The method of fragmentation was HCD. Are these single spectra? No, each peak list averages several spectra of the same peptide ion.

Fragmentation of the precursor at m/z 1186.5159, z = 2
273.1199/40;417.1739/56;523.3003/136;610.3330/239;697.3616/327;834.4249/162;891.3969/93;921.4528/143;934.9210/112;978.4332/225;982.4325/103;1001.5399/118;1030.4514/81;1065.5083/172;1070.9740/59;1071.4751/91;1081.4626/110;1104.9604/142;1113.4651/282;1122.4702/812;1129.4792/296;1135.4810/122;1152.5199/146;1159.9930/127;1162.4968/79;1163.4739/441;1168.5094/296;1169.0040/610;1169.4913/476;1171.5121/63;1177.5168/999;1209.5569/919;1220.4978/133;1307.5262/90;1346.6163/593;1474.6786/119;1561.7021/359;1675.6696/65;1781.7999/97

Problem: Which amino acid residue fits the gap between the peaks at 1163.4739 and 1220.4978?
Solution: The gap equals 57.0239 and corresponds to glycine (G), which has a residue mass of 57.0215.

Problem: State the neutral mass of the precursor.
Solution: 2371.017 Da, which is the difference m/z − 1.00728 multiplied by 2.

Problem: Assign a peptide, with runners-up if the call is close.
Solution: SGSGQSSGYSQHGSGSSHSSGYRK
Confidence: 99%

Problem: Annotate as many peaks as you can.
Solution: {"precursor-H2O++": 1177.5168, "y12": 1209.5569, "y13": 1346.6163, "b12": 1163.4739, "y15": 1561.7021, "y6": 697.3616, "b23++": 1113.4651, "y5": 610.3330, "y19++": 978.4332, "y10": 1065.5083, "y7": 834.4249, "y8": 921.4528, "b23-NH3++": 1104.9604, "y4": 523.3003, "b13": 1220.4978, "a12": 1135.4810, "y14": 1474.6786, "y18++": 934.9210, "y17": 1781.7999, "y17++": 891.3969, "y21++ isotope": 1071.4751, "b14": 1307.5262, "b18": 1675.6696, "y21++": 1070.9740, "b5": 417.1739, "internal SGQ": 273.1199}

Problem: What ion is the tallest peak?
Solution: The ion precursor-H2O++ gives the peak at m/z 1177.5168; it corresponds to the whole peptide after loss of water.

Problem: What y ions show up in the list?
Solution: y4, y5, y6, y7, y8, y10, y12, y13, y14, y15, y17, y18, y19 and y21.

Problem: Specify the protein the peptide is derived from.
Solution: Hornerin (HRNR, Q86YZ3), residues 705 to 728.

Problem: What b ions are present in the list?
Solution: b5, b12, b13, b14, b18 and b23.